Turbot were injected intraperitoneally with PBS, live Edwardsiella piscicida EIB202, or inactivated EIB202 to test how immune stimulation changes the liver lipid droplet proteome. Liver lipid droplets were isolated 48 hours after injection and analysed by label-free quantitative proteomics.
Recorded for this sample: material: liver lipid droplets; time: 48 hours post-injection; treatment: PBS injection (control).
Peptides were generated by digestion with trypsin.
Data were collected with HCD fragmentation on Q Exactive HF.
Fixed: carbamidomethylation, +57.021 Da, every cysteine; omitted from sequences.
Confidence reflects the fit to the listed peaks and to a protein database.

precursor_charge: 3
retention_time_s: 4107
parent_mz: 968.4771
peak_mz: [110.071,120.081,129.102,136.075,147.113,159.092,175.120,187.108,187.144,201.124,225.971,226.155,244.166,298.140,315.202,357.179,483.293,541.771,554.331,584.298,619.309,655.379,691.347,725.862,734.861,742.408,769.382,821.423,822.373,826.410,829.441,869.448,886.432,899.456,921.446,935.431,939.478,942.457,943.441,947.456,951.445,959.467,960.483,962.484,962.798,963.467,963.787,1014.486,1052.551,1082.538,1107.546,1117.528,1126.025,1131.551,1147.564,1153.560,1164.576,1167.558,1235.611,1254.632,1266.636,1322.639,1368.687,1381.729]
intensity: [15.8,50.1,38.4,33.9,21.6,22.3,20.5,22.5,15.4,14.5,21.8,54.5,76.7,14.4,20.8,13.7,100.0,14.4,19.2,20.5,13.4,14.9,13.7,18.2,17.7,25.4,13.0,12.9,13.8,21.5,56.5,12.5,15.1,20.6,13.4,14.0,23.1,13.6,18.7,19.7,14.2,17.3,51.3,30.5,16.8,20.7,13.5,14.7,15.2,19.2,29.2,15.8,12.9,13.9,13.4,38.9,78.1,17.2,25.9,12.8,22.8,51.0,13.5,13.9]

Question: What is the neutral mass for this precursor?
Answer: 2902.409 Da. Working: subtract the proton mass 1.00728 from the m/z, then multiply by 3.

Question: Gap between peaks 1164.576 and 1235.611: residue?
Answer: Measured gap 71.035 versus residue mass 71.037: a match to alanine (A).

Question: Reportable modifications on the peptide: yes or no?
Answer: None to report.

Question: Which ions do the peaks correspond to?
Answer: {"147.113": "y1", "244.166": "y2", "315.202": "y3", "483.293": "y5", "554.331": "y6", "655.379": "y7", "742.408": "y8", "829.441": "y9", "960.483": "y10", "1107.546": "y11", "1164.576": "y12", "1235.611": "y13", "1322.639": "y14", "1082.538": "b10", "541.771": "b10^2", "691.347": "b13^2", "734.861": "b14^2", "129.102": "y1-H2O", "226.155": "y2-H2O", "725.862": "b14-H2O^2", "826.410": "b16-NH3^2", "187.108": "a2", "962.484": "parent-H2O^3", "962.798": "parent-NH3^3", "201.124": "int LS", "357.179": "int STAP", "120.081": "Imm-F"}

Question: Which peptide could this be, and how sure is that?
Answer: DVPKPLSTDEALDSLSAGFMSSTAPAAPK
ID confidence: good
Could also be: n/a

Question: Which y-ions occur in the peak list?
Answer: y1, y2, y3, y5, y6, y7, y8, y9, y10, y11, y12, y13 and y14.

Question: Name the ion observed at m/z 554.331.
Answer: m/z 554.331, ion y6, the last 6 residues (APAAPK), charge 1+.

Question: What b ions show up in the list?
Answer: b10, b13 and b14.

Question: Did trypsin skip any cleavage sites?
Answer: Zero missed sites.